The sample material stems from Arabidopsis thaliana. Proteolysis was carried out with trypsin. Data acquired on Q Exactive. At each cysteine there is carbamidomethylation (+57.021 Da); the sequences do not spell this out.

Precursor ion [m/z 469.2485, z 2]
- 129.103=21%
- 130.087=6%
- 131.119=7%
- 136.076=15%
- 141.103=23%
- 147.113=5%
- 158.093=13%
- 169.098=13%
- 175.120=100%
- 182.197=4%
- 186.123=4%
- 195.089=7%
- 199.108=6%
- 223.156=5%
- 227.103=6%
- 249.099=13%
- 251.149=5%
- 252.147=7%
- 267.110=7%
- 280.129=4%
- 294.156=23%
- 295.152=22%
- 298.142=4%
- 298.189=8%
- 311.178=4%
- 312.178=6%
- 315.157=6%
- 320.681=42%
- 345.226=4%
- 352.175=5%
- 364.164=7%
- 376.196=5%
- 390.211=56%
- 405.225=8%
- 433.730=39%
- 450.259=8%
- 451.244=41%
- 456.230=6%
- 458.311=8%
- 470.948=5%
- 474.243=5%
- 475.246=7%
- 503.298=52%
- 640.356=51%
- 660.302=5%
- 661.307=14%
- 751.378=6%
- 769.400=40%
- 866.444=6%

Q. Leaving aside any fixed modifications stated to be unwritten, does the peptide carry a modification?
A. No, none to report.

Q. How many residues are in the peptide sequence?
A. The peptide has 9 residues.

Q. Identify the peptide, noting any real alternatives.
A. APEHLGASR [99%]

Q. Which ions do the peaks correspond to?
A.
y1: 175.120
y4: 390.211
y5: 503.298
y6: 640.356
y6(2+): 320.681
y7: 769.400
y8(2+): 433.730
a2: 141.103
b6-H2O(2+): 294.156
b2: 169.098
y1-NH3: 158.093
int. EH-H2O: 249.099
int. PEH: 364.164
int. EH: 267.110
int. PE: 227.103
int. PE-CO: 199.108
y8: 866.444
y7-H2O(2+): 376.196
b3-H2O: 280.129
b3: 298.142